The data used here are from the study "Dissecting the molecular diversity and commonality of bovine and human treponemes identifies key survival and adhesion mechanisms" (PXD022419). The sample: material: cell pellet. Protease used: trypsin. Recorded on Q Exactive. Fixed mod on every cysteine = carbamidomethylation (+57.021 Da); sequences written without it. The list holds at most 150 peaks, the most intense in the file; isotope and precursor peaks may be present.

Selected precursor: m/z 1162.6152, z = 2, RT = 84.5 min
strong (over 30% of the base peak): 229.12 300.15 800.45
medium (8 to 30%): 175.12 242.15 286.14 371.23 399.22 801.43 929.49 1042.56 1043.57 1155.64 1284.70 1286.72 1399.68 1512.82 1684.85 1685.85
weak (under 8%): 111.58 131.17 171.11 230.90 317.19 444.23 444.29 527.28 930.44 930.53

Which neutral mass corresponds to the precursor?
The calculation (m/z − 1.00728) × 2 returns 2323.216 Da.

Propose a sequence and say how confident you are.
LDAVLQGDLDEIIEPLCIAAR
P(correct): 99%
Other contenders: n/a

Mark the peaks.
[(171.11, "internal-AV"), (175.12, "y1"), (229.12, "b2"), (242.15, "internal-LQ"), (286.14, "internal-DAV"), (300.15, "b3"), (317.19, "y3"), (371.23, "a4"), (399.22, "b4"), (800.45, "y7"), (929.49, "y8"), (1042.56, "y9"), (1043.57, "y9+i"), (1155.64, "y10"), (1284.70, "y11"), (1512.82, "y13"), (1684.85, "y15"), (1685.85, "y15+i")]

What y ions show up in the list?
y1, y3, y7, y8, y9, y10, y11, y13 and y15.

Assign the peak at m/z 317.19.
The peak at m/z 317.19 is y3: the last 3 residues (AAR), charge 1+.

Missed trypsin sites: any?
Count: 0.